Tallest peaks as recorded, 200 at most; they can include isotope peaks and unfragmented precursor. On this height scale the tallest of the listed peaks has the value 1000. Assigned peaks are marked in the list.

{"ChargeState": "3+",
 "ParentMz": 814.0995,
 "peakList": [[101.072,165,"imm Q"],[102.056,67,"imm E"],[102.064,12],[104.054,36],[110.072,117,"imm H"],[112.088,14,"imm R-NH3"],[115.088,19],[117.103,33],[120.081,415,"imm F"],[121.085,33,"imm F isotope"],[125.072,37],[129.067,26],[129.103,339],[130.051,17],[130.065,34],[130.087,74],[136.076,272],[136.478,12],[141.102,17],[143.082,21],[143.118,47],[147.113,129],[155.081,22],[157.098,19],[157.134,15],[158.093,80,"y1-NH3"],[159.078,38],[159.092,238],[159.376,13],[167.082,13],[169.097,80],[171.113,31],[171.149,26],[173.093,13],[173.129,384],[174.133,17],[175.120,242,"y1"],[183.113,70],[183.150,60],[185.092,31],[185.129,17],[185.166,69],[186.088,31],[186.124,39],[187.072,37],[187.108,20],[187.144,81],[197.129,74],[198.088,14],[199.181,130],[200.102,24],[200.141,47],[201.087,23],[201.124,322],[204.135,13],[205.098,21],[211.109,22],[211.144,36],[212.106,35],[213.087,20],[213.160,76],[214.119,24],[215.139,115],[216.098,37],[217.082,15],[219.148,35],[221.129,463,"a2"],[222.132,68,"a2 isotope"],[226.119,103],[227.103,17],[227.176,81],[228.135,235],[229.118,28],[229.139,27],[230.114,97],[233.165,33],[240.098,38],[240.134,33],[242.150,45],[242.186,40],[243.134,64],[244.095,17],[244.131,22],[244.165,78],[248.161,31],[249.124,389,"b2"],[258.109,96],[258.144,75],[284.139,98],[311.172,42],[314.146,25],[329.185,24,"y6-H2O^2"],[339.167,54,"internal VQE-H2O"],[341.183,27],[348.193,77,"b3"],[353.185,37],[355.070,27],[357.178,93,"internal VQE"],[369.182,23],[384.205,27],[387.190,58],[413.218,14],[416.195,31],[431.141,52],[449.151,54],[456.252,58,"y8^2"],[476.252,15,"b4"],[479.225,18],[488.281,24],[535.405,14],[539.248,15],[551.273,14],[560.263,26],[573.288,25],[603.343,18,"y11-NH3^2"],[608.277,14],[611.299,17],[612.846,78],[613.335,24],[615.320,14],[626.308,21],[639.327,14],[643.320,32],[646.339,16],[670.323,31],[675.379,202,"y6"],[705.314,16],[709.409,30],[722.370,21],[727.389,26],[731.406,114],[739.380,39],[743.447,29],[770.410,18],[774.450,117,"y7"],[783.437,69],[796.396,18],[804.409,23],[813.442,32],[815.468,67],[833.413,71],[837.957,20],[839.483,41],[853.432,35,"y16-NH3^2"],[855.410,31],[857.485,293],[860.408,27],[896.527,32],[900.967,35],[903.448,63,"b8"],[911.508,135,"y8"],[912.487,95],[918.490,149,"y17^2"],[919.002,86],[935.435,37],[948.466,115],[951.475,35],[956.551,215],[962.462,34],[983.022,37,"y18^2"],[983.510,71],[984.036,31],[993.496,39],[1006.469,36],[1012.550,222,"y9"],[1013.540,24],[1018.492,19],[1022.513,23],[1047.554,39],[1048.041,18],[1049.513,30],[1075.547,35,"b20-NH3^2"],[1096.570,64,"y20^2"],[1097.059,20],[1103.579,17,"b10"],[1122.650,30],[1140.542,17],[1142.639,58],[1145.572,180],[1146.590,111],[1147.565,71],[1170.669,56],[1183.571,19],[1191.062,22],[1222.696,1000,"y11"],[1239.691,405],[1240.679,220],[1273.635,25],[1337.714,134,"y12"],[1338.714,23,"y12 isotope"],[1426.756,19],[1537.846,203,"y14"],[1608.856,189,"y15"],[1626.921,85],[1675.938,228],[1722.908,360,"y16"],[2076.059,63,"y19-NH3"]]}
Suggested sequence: TFVQELNASLDPLTHVSNTVVR
Assignment confidence: very high, 99%
Modified residues: none
Formula: C107H174N30O35
Monoisotopic mass: 2439.2758 Da
Precursor error: +0.4 ppm
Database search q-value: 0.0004
From protein: DNA polymerase (27H14.40, Q585S7)
Location: 88-109
Measured neutral mass: 2439.277 Da
Order taken from the database: T1-F2, S9-L10, P12-L13, S17-V21

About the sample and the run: Taxon: Trypanosoma brucei. Sample conditions: material: cells; time: bloodstream form. For digestion, trypsin was used. Spectra from Q Exactive. Where isotope peaks gave a fragment's charge, it was converted to its singly charged m/z.